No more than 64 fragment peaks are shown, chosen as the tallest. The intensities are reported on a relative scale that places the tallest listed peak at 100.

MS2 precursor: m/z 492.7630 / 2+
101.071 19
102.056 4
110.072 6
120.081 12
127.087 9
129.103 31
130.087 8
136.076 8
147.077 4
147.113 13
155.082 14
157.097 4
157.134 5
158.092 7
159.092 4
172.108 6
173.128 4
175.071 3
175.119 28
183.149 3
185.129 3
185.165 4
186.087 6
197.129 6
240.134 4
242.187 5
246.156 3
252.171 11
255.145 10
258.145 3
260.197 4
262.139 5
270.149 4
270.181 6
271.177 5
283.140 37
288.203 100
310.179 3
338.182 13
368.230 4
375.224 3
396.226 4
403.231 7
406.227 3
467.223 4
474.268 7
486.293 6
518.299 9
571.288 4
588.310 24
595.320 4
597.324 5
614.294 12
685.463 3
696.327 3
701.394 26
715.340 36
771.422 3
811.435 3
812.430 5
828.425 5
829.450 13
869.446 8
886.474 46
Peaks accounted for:
715.340,y5+
129.103,a1+
175.119,y1+
338.182,y2+
614.294,y4+
120.081,imm(F)
252.171,b2-H2O+
518.299,b4+
136.076,imm(Y)
158.092,y1-NH3+
270.181,b2+
828.425,y6+
242.187,a2+
157.097,b1+
467.223,y3+
102.056,imm(E)
Leading candidate: (fo)-KLTFEYR [0.80]; K(fo)LTFEYR [0.10]
These differ only in where the modification sits.
Species: Homo sapiens
Neutral mass: 983.511 Da

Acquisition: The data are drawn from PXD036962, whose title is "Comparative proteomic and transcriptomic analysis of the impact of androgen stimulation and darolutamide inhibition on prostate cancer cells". The biological source of the sample is Homo sapiens. Digested with trypsin. Note that the data were acquired on Q Exactive Plus with HCD fragmentation.